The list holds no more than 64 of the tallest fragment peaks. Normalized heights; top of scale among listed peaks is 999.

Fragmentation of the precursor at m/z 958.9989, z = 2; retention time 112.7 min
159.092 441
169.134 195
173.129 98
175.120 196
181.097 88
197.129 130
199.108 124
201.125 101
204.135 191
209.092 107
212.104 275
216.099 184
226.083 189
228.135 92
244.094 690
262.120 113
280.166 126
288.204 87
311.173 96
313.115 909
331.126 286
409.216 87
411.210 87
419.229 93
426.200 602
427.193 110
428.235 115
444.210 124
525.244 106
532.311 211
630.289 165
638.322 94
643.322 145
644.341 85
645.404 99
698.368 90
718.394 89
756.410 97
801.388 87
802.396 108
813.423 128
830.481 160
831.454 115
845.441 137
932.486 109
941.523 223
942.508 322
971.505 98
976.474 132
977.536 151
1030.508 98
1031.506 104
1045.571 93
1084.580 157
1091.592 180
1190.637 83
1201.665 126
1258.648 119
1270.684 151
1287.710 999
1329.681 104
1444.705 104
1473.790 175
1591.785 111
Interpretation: NESLWPVNFGQLTNIGK
Confidence: near certain
Modifications: none
Elemental formula: C87H133N23O26
Backbone bonds with an ion: 9 of 16
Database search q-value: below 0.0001
Precursor neutral mass: 1915.983 Da
Order not fixed by the main ion series: N1-E2, P6-V7, G10-L12, T13-I15, G16-K17
Annotation:
204.135 → y2
532.311 → y5
830.481 → y8
977.536 → y9
1091.592 → y10
1287.710 → y12
1473.790 → y13
244.094 → b2
331.126 → b3
444.210 → b4
630.289 → b5
1270.684 → y12-NH3
226.083 → b2-H2O
313.115 → b3-H2O
426.200 → b4-H2O
216.099 → a2
169.134 → internal-PV-CO
173.129 → internal-SL-CO
197.129 → internal-PV
201.125 → internal-SL
228.135 → internal-NI
262.120 → internal-NF
311.173 → internal-PVN
643.322 → internal-PVNFGQ
159.092 → immonium W

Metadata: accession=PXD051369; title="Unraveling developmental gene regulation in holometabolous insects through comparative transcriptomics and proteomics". The sample is from Bombyx mori. Experimental condition: material: whole animal; time: pupa, day 3 post-pupation; stage: pupa. Proteins were cut into peptides with trypsin. The measurements used Orbitrap Exploris 480 as the mass spectrometer and HCD for fragmentation.